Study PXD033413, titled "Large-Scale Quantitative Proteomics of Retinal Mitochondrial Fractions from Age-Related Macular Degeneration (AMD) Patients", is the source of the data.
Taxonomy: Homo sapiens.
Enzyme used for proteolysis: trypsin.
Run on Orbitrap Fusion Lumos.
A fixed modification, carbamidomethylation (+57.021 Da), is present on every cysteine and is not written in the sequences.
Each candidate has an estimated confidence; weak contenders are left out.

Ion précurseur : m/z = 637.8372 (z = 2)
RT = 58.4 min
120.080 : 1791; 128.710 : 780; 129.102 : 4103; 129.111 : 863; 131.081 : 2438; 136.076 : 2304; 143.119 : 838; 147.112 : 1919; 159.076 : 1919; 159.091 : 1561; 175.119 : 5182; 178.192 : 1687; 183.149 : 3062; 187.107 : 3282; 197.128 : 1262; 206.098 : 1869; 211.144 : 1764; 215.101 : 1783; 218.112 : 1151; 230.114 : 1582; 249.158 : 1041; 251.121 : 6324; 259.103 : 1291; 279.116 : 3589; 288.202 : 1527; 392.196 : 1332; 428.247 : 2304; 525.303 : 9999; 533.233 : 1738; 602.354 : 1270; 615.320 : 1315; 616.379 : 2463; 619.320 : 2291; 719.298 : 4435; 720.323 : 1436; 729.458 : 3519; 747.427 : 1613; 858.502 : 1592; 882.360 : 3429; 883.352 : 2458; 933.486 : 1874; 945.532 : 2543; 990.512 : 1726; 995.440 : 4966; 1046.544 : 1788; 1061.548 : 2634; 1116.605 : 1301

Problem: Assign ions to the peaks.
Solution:
a2: 131.081
b2: 159.076
y1: 175.119
y2: 288.202
y5: 616.379
y6: 729.458
y7: 858.502
y8: 945.532
y10: 1116.605

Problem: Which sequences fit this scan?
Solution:
* SAGNSELSLQLR (confidence 99%)